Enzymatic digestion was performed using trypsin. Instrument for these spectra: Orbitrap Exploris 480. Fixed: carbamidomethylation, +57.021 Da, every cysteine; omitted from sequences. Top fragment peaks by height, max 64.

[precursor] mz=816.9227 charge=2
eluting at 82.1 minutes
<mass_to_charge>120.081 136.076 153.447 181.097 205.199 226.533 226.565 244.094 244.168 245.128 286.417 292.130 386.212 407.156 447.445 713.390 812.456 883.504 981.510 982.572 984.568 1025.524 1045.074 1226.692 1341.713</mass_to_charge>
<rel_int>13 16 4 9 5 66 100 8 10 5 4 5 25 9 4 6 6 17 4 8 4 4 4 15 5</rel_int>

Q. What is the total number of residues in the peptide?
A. Number of residues: 14.

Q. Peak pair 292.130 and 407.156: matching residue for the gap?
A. A difference of 115.026 is observed; it matches aspartate (D), residue mass 115.027.

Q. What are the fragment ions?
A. 120.081 F immonium | 136.076 Y immonium | 292.130 b2 | 386.212 y3 | 407.156 b3 | 713.390 y6 | 812.456 y7 | 883.504 y8 | 982.572 y9 | 1226.692 y11 | 1341.713 y12

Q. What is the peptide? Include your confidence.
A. YQDPFVAVVIDPNR
Probability: 0.99

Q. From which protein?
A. COP9 signalosome complex subunit 5 (DAEQUDRAFT_689086, A0A165R884, Daedalea quercina), residues 160 to 173; the same sequence is also encoded elsewhere (other genes: 1).

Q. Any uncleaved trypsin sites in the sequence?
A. None present.